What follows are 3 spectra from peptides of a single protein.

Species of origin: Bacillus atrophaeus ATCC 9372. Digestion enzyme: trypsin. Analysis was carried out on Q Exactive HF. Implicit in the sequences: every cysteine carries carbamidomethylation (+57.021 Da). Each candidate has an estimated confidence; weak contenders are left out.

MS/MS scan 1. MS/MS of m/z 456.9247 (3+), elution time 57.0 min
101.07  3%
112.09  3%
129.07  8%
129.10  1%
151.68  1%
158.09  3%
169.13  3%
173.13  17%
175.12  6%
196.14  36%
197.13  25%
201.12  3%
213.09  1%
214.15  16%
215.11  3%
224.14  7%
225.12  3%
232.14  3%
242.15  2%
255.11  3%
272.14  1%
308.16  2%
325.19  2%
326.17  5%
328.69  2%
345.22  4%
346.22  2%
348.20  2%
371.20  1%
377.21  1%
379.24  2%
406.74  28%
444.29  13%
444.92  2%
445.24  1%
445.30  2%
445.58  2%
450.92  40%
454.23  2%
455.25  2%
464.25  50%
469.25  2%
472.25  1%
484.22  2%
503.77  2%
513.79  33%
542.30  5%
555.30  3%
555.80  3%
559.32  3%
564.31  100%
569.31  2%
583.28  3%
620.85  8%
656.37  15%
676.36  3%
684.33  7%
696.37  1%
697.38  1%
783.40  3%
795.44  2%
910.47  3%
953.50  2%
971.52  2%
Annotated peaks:
175.12 y1 +R
232.14 y2 +G
345.22 y3 +I
444.29 y4 +V
559.32 y5 +D
656.37 y6 +P
328.69 y6^2
406.74 y7^2 +R
464.25 y8^2 +D
513.79 y9^2 +V
564.31 y10^2 +T
620.85 y11^2 +I
242.15 b2 +QI
158.09 y1-NH3
215.11 y2-NH3
542.30 y5-NH3
795.44 y7-NH3
910.47 y8-NH3
455.25 y8-H2O^2
555.30 y10-H2O^2
555.80 y10-NH3^2
224.14 b2-H2O
225.12 b2-NH3
325.19 b3-H2O
326.17 b3-NH3
696.37 b6-NH3
348.20 b6-H2O^2
454.23 b8-H2O^2
503.77 b9-H2O^2
101.07 a1
214.15 a2
450.92 prec-H2O^3
173.13 int TV-CO
201.12 int TV
213.09 int PD
272.14 int DR
371.20 int VDR
472.25 int TVDR
484.22 int DRPD
112.09 immonium R-NH3
ID: QITVDRPDVIGR
Confidence: 99%
Could also be: n/a

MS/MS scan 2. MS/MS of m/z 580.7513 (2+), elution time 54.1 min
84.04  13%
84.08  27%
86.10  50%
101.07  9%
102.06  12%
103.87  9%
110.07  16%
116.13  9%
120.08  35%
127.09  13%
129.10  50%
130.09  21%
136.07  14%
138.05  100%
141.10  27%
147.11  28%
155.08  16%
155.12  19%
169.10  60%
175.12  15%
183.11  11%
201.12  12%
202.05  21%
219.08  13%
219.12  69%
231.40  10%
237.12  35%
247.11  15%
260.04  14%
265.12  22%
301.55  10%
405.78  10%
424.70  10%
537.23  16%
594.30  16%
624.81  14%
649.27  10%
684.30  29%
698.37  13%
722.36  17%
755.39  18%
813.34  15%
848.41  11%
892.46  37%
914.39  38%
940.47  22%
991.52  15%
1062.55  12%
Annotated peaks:
147.11 y1 +K
537.23 y5
684.30 y6 +F
813.34 y7 +E
914.39 y8 +T
247.11 b2 +M(+15.99)V
129.10 y1-H2O
130.09 y1-NH3
183.11 b2-CH4SO
219.12 a2
84.04 immonium E-H2O
84.08 immonium K-NH3
102.06 immonium E
120.08 immonium F
ID: M(+15.99)VTEFGMSDK
Confidence: 99%
Could also be: n/a

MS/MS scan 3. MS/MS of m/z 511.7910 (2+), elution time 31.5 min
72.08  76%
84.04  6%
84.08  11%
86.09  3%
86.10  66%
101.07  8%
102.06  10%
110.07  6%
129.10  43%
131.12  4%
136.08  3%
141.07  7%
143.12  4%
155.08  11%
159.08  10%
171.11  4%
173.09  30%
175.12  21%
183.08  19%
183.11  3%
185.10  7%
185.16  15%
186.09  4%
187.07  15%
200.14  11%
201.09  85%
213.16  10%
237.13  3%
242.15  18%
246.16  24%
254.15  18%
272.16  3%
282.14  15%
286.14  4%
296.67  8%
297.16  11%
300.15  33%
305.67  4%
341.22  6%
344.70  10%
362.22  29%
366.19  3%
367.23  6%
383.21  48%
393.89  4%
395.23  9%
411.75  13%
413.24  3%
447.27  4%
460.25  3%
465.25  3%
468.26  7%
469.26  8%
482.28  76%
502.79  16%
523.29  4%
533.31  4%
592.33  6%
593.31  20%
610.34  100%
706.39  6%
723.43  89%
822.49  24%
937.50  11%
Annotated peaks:
175.12 y1 +R
246.16 y2 +A
383.21 y3 +H
482.28 y4 +V
610.34 y5 +Q
305.67 y5^2
723.43 y6 +L
362.22 y6^2
822.49 y7 +V
411.75 y7^2
447.27 y8^2 +A
201.09 b2 +EA
300.15 b3 +V
413.24 b4 +L
366.19 y3-NH3
465.25 y4-NH3
593.31 y5-NH3
297.16 y5-NH3^2
706.39 y6-NH3
183.08 b2-H2O
282.14 b3-H2O
395.23 b4-H2O
523.29 b5-H2O
102.06 a1
173.09 a2
272.16 a3
502.79 prec-H2O^2
143.12 int AV-CO
171.11 int AV
185.16 int VL-CO
213.16 int VL
237.13 int VH
242.15 int LQ
341.22 int VLQ
72.08 immonium V
84.04 immonium E-H2O
86.10 immonium L/I
101.07 immonium Q
110.07 immonium H
ID: EAVLQVHAR
Confidence: 99%
Could also be: n/a

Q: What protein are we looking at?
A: ATP-dependent zinc metalloprotease FtsH (ftsH, A0ABN3ZFS3).

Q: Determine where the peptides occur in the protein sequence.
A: QITVDRPDVIGR (325-336), EAVLQVHAR (337-345), MVTEFGMSDK (510-519).

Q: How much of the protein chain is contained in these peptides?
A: 31 of 639 amino acid residues (5%).